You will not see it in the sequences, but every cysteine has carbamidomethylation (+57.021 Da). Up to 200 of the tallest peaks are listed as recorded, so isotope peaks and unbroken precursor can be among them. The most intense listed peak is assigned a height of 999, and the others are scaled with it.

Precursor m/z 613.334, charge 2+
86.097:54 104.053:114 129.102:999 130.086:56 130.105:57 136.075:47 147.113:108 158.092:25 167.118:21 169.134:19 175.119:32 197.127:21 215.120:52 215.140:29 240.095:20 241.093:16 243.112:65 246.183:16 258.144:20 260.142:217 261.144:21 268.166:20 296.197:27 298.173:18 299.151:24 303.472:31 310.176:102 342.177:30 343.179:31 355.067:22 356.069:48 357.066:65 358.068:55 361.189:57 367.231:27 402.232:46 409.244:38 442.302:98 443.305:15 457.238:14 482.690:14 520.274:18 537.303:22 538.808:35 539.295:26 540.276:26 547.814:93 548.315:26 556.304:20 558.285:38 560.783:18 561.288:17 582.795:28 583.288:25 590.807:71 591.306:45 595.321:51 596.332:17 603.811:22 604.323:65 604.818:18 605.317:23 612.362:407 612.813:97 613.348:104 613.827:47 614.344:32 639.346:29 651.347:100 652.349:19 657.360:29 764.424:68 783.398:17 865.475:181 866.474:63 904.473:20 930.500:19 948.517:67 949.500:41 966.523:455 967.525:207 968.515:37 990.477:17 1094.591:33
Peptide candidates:
  MKTTINQVYK, probability 0.99
Modified residues: none; Theoretical neutral mass: 1224.6536 Da; Cleavages seen: 9 of 9; Taxon: Bacillus atrophaeus; Precursor neutral mass: 1224.653 Da
Annotation: 86.097 is immonium L/I, 104.053 is immonium M, 129.102 is y1-H2O, 130.086 is y1-NH3, 130.105 is y1-H2O 13C, 136.075 is immonium Y, 147.113 is y1, 197.127 is int. TI-H2O, 215.140 is int. TI, 260.142 is b2, 261.144 is b2 13C, 310.176 is y2, 342.177 is int. NQV, 343.179 is b3-H2O, 361.189 is b3, 409.244 is y3, 457.238 is int. TINQ, 520.274 is y4-NH3, 537.303 is y4, 538.808 is y9-H2O++, 539.295 is y9-NH3++, 540.276 is b9++, 547.814 is y9++, 548.315 is y9++ 13C, 604.323 is p-H2O++, 651.347 is y5, 652.349 is y5 13C, 764.424 is y6, 865.475 is y7, 866.474 is y7 13C, 948.517 is y8-H2O, 949.500 is y8-NH3, 966.523 is y8, 967.525 is y8 13C

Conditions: The sample was taken from Bacillus atrophaeus ATCC 9372. Conditions of this sample: strain: ATCC 9372; material: spores; extract: SDS-PAGE single band, trypsin digest. The digest was prepared with trypsin. Mass spectrometer used: Q Exactive HF.